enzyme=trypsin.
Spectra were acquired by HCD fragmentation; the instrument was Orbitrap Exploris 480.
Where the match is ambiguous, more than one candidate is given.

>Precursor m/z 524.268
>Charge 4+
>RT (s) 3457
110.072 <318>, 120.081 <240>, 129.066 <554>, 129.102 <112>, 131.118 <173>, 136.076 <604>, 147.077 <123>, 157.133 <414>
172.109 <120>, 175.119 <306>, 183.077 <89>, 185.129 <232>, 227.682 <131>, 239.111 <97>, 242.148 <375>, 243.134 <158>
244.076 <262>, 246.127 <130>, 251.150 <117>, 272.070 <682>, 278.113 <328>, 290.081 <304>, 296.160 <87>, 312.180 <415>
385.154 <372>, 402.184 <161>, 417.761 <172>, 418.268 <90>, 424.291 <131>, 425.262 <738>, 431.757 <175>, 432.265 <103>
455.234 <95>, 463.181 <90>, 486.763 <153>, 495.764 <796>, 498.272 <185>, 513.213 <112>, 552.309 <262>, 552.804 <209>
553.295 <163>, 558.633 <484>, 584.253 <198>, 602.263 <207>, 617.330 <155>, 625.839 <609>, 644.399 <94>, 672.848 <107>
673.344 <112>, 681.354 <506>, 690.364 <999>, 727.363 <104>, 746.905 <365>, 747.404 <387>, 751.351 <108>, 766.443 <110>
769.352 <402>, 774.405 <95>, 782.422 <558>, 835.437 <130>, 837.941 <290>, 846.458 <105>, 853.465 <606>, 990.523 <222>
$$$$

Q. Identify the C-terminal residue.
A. R = arginine.

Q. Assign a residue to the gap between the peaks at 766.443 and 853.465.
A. A gap of 87.022 fits serine (S), residue mass 87.032.

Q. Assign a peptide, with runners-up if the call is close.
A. EC[Carbamidomethyl]LQALEFLHSNQVIHR
Match probability: 99%

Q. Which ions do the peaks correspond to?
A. 110.072 = Imm-H; 120.081 = Imm-F; 157.133 = int(AL-CO); 175.119 = y1; 185.129 = int(AL); 242.148 = int(LQ); 243.134 = int(LE); 251.150 = int(LH); 272.070 = b2-H2O; 290.081 = b2; 312.180 = y2; 385.154 = b3-H2O; 402.184 = int(C[Carbamidomethyl]LQ); 425.262 = y3; 486.763 = y8-H2O++; 495.764 = y8++; 498.272 = y12+++; 513.213 = b4-H2O; 552.309 = y9++; 584.253 = b5-H2O; 602.263 = b5; 617.330 = y10-NH3++; 625.839 = y10++; 681.354 = y11-H2O++; 690.364 = y11++; 746.905 = y12++; 747.404 = y12++ iso1; 766.443 = y6; 782.422 = y13++; 837.941 = y14-NH3++; 846.458 = y14++; 853.465 = y7; 990.523 = y8

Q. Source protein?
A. Serine/threonine-protein kinase PAK 1 (PAK1, Q13153), residues 372 to 388.

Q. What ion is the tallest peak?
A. It is y11++ at m/z 690.364: the last 11 residues (EFLHSNQVIHR), charge 2+.